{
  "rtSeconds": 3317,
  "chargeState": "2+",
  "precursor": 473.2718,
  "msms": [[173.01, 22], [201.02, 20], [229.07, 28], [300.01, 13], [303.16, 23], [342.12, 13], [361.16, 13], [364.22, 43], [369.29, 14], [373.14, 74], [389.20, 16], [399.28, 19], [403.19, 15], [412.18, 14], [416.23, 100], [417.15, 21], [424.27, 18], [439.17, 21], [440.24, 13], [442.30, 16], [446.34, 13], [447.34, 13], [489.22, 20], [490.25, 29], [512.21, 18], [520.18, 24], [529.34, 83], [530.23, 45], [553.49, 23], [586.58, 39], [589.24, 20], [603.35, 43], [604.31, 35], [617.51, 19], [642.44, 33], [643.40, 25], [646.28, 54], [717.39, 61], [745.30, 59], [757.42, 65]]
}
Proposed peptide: STDLLIQR
Probability correct: 99%
PTMs: none
Calculated monoisotopic mass: 944.5291 Da
Precursor error: -0.1 ppm
Bonds covered: 5 of 7
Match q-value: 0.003
Neutral mass: 944.529 Da
Peak annotations:
* 303.16 = y2
* 389.20 = a4
* 399.28 = y3-NH3 or b4-H2O
* 416.23 = y3
* 512.21 = b5-H2O
* 529.34 = y4
* 642.44 = y5
* 757.42 = y6

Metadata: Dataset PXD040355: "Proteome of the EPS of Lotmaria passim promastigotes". The proteins had been digested by trypsin. The instrument in this experiment was LTQ Orbitrap Velos; ions were fragmented by CID. Low-resolution MS/MS; allow 0.5 m/z on fragment masses.